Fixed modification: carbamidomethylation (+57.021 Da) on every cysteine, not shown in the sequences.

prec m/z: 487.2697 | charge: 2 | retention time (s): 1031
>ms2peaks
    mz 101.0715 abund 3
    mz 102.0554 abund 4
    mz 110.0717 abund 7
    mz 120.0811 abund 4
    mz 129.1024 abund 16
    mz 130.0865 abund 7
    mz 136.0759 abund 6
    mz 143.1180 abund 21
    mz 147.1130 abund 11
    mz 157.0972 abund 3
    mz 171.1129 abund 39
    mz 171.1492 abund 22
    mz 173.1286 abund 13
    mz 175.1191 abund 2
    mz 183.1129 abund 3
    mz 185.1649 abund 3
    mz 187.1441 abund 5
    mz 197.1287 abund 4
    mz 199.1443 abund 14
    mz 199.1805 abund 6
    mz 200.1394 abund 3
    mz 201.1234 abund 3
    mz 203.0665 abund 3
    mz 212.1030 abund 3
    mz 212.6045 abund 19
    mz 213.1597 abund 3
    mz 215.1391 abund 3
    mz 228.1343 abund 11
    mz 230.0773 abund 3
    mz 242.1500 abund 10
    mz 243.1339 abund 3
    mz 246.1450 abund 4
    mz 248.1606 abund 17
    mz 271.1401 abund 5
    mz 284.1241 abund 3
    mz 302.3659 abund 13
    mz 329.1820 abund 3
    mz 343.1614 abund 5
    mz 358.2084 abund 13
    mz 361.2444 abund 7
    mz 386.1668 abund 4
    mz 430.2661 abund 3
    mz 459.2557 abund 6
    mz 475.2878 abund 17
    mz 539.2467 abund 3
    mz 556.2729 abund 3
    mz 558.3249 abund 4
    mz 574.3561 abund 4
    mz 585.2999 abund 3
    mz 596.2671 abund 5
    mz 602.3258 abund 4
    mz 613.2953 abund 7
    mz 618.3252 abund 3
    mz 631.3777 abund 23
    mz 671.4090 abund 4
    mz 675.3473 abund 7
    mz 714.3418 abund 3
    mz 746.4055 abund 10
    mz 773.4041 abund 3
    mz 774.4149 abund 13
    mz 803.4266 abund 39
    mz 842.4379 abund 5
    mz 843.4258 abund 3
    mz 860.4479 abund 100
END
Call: LGGDGVNITK 0.99
Mods: none | Chemical formula: C41H72N12O15 | Calculated monoisotopic mass: 972.5240 Da | Precursor error: +0.9 ppm | Share of listed intensity explained: 63% | Specificity: one end was not made by the enzyme
Interpreted peaks: y1-H2O (129.1024); y1-NH3 (130.0865); a2 (143.1180); y1 (147.1130); GV internal (157.0972); b2 (171.1129); IT-CO internal (187.1441); IT-H2O internal (197.1287); a3 (200.1394); IT internal (215.1391); b3 (228.1343); GGD internal (230.0773); y2 (248.1606); GVN internal (271.1401); NIT internal (329.1820); b4 (343.1614); y3 (361.2444); DGVN internal (386.1668); y4 (475.2878); y5 (574.3561); a7 (585.2999); b7-NH3 (596.2671); b7 (613.2953); y6 (631.3777); y7 (746.4055); y8 (803.4266); y9-H2O (842.4379); y9-NH3 (843.4258); y9 (860.4479)

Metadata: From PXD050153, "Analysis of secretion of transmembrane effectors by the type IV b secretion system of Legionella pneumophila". Sample species: Legionella pneumophila. Cleavage enzyme: trypsin. MS instrument: Q Exactive | fragmentation: HCD.